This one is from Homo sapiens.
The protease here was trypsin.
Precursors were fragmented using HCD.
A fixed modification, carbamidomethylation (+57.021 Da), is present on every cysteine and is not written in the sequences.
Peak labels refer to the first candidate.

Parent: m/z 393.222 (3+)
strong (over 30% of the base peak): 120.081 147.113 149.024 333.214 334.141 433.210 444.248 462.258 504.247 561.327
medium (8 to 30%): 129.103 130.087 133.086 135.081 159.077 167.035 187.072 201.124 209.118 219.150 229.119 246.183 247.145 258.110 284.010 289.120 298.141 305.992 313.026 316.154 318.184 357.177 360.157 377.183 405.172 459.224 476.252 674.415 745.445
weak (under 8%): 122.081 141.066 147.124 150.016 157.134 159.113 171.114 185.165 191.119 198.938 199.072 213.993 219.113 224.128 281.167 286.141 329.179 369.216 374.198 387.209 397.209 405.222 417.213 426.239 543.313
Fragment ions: 561.327 = y(5), 334.141 = b(3), 462.258 = y(4), 120.081 = F immonium, 433.210 = b(4), 333.214 = y(3), 147.113 = y(1), 444.248 = y(4)-H2O, 504.247 = b(5), 159.077 = a(2), 219.150 = FV-CO internal, 745.445 = y(7), 129.103 = y(1)-H2O, 229.119 = VQ(+0.98) internal, 298.141 = VQ(+0.98)S-H2O internal, 674.415 = y(6), 187.072 = b(2), 246.183 = y(2), 130.087 = y(1)-NH3, 247.145 = FV internal, 476.252 = a(5), 318.184 = AFV internal, 316.154 = VQ(+0.98)S internal, 201.124 = VQ(+0.98)-CO internal, 219.113 = AF internal, 281.167 = y(5)²⁺, 543.313 = y(5)-H2O, 171.114 = VA internal, 191.119 = AF-CO internal
Peptide matches:
  DAFVAIVQ(+0.98)SVK: 0.99
Chemical formula: C54H88N12O17 | Monoisotopic mass: 1176.6390 Da | Bond coverage: 9 of 10 | Protein match: Annexin A6 (ANXA6, P08133) | Location: 588-598 | Species: Homo sapiens